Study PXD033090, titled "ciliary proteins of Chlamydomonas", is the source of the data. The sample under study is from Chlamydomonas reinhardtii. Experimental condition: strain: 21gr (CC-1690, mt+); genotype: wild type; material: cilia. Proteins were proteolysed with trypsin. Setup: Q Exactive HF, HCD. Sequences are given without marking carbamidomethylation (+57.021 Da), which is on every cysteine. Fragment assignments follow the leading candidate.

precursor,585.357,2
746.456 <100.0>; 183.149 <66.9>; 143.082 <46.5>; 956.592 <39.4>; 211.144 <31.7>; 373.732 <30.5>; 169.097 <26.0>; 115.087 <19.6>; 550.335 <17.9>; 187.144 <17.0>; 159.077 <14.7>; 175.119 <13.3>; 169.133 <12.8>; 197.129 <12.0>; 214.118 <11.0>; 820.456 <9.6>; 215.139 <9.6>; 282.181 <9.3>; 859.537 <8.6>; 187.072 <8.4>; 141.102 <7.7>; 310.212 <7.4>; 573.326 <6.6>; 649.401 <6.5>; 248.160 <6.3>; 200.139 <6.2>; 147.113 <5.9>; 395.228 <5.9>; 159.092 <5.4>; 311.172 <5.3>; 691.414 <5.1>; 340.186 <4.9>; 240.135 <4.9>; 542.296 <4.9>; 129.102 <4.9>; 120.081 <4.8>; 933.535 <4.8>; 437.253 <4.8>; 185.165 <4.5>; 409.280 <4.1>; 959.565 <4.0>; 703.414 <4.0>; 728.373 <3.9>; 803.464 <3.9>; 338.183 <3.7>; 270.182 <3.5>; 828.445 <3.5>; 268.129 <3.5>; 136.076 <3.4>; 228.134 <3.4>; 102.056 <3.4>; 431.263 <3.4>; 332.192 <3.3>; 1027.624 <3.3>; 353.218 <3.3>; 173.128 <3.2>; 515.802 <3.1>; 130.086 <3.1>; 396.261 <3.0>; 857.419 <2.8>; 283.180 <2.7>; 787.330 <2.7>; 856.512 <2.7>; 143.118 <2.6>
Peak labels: 175.119 = y_1, 338.183 = y_2, 437.253 = y_3, 550.335 = y_4, 649.401 = y_5, 746.456 = y_6, 373.732 = y_6²⁺, 859.537 = y_7, 956.592 = y_8, 1027.624 = y_9, 143.082 = b_2, 214.118 = b_3, 311.172 = b_4, 115.087 = a_2, 141.102 = AP-CO internal, 169.097 = AP internal, 169.133 = PV-CO internal, 183.149 = PL-CO internal, 197.129 = PV internal, 211.144 = PL internal, 240.135 = AAP internal, 282.181 = APL internal, 310.212 = LPV internal, 353.218 = AAPL internal, 409.280 = PVLV internal, 136.076 = imm(Y)
Peptide: AAAPLPVLVYR
Conf.: secure
Mods: none | Backbone bonds with an ion: 9 of 10 | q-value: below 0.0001 | Measured neutral mass: 1168.699 Da | Residues the ladder does not order: none